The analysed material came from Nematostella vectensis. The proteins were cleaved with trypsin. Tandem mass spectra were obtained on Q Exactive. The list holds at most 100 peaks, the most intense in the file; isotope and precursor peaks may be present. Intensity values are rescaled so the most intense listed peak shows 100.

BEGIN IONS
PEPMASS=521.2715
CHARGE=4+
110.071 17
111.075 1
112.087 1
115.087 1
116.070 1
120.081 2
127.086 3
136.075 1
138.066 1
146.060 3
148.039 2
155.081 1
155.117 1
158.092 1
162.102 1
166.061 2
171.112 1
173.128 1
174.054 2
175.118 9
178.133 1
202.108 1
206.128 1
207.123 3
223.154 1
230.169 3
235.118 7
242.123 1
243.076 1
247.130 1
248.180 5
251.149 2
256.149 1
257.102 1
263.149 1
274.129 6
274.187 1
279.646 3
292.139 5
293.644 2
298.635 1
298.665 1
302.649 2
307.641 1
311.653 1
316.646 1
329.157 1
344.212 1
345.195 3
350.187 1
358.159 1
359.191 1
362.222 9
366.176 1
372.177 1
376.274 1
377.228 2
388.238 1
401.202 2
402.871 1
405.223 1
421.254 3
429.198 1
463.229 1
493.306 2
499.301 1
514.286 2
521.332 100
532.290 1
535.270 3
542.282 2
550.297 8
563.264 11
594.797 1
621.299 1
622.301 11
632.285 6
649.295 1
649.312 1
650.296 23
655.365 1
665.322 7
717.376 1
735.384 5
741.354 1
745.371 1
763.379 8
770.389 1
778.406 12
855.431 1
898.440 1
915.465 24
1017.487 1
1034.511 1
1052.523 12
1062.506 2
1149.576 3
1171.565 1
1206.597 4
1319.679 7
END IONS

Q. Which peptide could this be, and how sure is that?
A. [+229.1629]-DW[+31.9898]SILGPHHLDEFVR
Conf.: high, 90%

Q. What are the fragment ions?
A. 110.071 = imm H | 111.075 = imm H isotope | 112.087 = imm R-NH3 | 120.081 = imm F | 127.086 = int GP-CO | 155.081 = int GP | 158.092 = y1-NH3 | 171.112 = int LG | 175.118 = y1 | 207.123 = int PH-CO | 223.154 = int HL-CO | 230.169 = intact tag | 235.118 = int PH | 251.149 = int HL | 274.187 = y2 | 292.139 = int GPH | 345.195 = b1 | 358.159 = int LDE | 366.176 = int HLD | 372.177 = int PHH | 402.871 = y10 3+ | 405.223 = int LGPH | 421.254 = y3 | 429.198 = int GPHH | 532.290 = y4-H2O | 535.270 = a2 | 550.297 = y4 | 563.264 = b2 | 594.797 = y10-H2O 2+ | 622.301 = a3 | 632.285 = b3-H2O | 650.296 = b3 | 665.322 = y5 | 735.384 = a4 | 745.371 = b4-H2O | 763.379 = b4 | 778.406 = y6 | 898.440 = y7-NH3 | 915.465 = y7 | 1034.511 = y8-H2O | 1052.523 = y8 | 1149.576 = y9 | 1206.597 = y10 | 1319.679 = y11

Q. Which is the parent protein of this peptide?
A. Voltage-dependent L-type calcium channel subunit alpha (NEMVEDRAFT_v1g88037, A7RNU9), residues 1405 to 1419.

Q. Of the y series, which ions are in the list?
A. y1, y2, y3, y4, y5, y6, y7, y8, y9, y10 and y11.

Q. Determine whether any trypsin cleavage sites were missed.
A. No missed sites.